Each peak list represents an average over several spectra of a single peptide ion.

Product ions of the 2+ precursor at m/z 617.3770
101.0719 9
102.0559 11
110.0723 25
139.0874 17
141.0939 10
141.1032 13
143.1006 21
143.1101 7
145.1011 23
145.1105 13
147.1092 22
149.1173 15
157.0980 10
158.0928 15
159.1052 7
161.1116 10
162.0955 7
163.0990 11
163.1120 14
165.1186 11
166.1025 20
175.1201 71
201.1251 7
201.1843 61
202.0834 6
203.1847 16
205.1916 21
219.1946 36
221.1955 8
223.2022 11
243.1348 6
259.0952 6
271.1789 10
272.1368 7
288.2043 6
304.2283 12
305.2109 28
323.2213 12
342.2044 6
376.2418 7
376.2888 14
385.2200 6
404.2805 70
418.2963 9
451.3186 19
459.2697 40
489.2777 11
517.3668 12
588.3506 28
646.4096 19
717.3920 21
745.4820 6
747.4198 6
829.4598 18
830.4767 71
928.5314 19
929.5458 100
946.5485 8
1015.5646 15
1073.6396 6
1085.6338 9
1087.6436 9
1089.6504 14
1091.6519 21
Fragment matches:
E immonium: 102.0559
y1-NH3: 158.0928
y1: 175.1201
int. SN: 202.0834
int. LE: 243.1348
y2-NH3: 271.1789
y2: 288.2043
tag ion: 305.2109
int. LEV: 342.2044
a1: 376.2888
y3-NH3: 385.2200
b1: 404.2805
y4: 489.2777
b2: 517.3668
y5: 588.3506
b3: 646.4096
y6: 717.3920
b4: 745.4820
y7: 830.4767
b6-H2O: 928.5314
b6: 946.5485
Matches:
1) (itraq8)-VLEVSNLR (confidence 99%)
Mods: an iTRAQ 8-plex tag on the N-terminus | Calculated mass: 1232.7395 Da | Matched intensity: 38% | Bonds covered: 6 of 7 | Taxon: Escherichia coli

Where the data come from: The sample originates from Escherichia coli. Fragmentation method: HCD.